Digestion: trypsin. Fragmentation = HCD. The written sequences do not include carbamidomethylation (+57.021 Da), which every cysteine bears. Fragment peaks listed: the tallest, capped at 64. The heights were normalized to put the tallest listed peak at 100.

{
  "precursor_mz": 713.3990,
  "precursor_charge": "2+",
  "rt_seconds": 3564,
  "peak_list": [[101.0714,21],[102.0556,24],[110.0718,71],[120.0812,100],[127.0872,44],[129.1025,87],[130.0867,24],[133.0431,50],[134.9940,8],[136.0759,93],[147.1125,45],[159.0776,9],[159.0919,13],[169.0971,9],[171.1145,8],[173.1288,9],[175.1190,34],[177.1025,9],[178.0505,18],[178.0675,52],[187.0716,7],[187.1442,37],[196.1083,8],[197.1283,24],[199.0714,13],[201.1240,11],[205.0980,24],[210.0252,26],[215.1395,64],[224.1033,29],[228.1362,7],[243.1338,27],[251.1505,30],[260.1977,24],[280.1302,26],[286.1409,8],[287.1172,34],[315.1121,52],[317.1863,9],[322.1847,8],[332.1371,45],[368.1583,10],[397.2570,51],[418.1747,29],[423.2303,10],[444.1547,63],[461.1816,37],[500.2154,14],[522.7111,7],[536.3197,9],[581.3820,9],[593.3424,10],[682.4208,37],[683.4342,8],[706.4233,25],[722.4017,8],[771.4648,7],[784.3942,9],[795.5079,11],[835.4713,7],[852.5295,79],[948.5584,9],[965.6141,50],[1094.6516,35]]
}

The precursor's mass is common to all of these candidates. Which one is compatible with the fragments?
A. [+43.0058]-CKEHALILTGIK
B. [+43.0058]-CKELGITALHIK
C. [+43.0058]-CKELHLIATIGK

B, namely [+43.0058]-CKELGITALHIK. Ion types: b and y; matched: 6 for A, 11 for B and 6 for C.

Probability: 0.98
Peak labels:
- E immonium, 102.0556
- H immonium, 110.0718
- y(1)-H2O, 129.1025
- y(1)-NH3, 130.0867
- C(cam) immonium, 133.0431
- y(1), 147.1125
- y(2), 260.1977
- b(2)-NH3, 315.1121
- int(ALH), 322.1847
- b(2), 332.1371
- y(3), 397.2570
- b(3)-NH3, 444.1547
- b(3), 461.1816
- y(5), 581.3820
- y(6), 682.4208
- y(7), 795.5079
- y(8), 852.5295
- y(9), 965.6141
- y(10), 1094.6516